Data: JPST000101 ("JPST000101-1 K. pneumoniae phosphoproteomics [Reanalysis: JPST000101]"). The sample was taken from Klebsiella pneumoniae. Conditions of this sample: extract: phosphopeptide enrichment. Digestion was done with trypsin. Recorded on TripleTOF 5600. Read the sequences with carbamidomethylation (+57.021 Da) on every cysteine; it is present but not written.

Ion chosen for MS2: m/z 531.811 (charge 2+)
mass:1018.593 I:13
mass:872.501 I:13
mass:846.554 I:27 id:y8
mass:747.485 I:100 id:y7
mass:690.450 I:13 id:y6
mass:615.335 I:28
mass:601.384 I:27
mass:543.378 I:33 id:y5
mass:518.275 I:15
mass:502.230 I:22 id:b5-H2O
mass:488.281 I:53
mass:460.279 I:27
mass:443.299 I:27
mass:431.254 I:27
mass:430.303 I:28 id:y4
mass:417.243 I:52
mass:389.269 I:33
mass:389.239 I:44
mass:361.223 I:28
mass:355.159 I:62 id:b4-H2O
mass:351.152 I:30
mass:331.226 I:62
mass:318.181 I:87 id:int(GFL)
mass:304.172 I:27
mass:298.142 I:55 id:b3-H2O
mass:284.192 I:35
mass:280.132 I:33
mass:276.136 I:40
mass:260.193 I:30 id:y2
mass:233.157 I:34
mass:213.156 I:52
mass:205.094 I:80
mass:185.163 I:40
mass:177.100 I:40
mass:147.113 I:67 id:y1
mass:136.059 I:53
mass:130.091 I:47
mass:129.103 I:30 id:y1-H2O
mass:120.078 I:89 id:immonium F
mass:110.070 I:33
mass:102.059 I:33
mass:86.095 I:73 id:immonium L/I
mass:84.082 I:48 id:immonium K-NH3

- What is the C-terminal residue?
  Residue: lysine (K).

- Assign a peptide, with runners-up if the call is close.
  1. ESVGFLVAIK: 0.99

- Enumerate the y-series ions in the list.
  y1, y2, y4, y5, y6, y7 and y8.

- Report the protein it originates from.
  Dihydrolipoyllysine-residue succinyltransferase component of 2-oxoglutarate dehydrogenase complex (odhB, A0AAW9UUF2), residues 396 to 405; the same sequence is also encoded elsewhere (other genes: 3).

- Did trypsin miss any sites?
  Count: 0.